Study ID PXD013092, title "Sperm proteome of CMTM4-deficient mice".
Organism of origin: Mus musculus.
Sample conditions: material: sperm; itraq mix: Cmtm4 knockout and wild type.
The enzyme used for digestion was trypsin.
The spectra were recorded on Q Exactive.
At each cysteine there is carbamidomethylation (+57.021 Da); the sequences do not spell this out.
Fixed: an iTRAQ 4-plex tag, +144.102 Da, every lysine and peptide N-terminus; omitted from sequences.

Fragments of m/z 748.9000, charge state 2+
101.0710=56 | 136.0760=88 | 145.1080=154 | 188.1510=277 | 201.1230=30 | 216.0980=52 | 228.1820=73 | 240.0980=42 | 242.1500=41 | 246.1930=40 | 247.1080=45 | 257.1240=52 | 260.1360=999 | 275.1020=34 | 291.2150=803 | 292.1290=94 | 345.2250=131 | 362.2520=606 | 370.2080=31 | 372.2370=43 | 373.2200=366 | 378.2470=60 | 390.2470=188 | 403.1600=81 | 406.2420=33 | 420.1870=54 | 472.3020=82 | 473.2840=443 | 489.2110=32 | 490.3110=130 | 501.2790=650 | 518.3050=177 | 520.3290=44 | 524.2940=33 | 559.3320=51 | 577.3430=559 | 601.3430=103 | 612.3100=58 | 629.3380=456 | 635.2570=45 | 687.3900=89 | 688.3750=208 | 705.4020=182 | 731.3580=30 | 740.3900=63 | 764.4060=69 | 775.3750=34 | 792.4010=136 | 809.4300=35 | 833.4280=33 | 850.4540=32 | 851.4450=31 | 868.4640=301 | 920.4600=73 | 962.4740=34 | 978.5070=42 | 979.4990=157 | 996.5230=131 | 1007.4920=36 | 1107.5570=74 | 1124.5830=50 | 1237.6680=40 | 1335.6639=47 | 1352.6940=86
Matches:
1. DLQQYQSQAK	secure
Elemental formula: C59[13C]6H105N17[15N]2O21
Precursor error: -1.3 ppm
Intensity explained: 84%
Bonds covered: 9 of 9
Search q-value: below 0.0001
Source protein: Vesicle-trafficking protein SEC22b (Sec22b, O08547)
Residues: 29-38
Stretches of unproven order: none
Fragment ions:
101.0710=56 [immonium Q] | 136.0760=88 [immonium Y] | 145.1080=154 [whole tag] | 188.1510=277 [unknown] | 201.1230=30 [unknown] | 216.0980=52 [internal QS] | 228.1820=73 [unknown] | 240.0980=42 [unknown] | 242.1500=41 [internal LQ] | 246.1930=40 [unknown] | 247.1080=45 [unknown] | 257.1240=52 [internal QQ] | 260.1360=999 [b1] | 275.1020=34 [unknown] | 291.2150=803 [y1] | 292.1290=94 [internal QY] | 345.2250=131 [a2] | 362.2520=606 [y2] | 370.2080=31 [internal LQQ] | 372.2370=43 [unknown] | 373.2200=366 [b2] | 378.2470=60 [unknown] | 390.2470=188 [unknown] | 403.1600=81 [unknown] | 406.2420=33 [unknown] | 420.1870=54 [internal QQY] | 472.3020=82 [y3-H2O] | 473.2840=443 [a3] | 489.2110=32 [unknown] | 490.3110=130 [y3] | 501.2790=650 [b3] | 518.3050=177 [unknown] | 520.3290=44 [unknown] | 524.2940=33 [unknown] | 559.3320=51 [y4-H2O] | 577.3430=559 [y4] | 601.3430=103 [a4] | 612.3100=58 [b4-NH3] | 629.3380=456 [b4] | 635.2570=45 [unknown] | 687.3900=89 [y5-H2O] | 688.3750=208 [y5-NH3] | 705.4020=182 [y5] | 731.3580=30 [unknown] | 740.3900=63 [precursor-NH3^2+] | 764.4060=69 [a5] | 775.3750=34 [b5-NH3] | 792.4010=136 [b5] | 809.4300=35 [unknown] | 833.4280=33 [unknown] | 850.4540=32 [y6-H2O] | 851.4450=31 [y6-NH3] | 868.4640=301 [y6] | 920.4600=73 [b6] | 962.4740=34 [unknown] | 978.5070=42 [y7-H2O] | 979.4990=157 [y7-NH3] | 996.5230=131 [y7] | 1007.4920=36 [b7] | 1107.5570=74 [y8-NH3] | 1124.5830=50 [y8] | 1237.6680=40 [y9] | 1335.6639=47 [unknown] | 1352.6940=86 [unknown]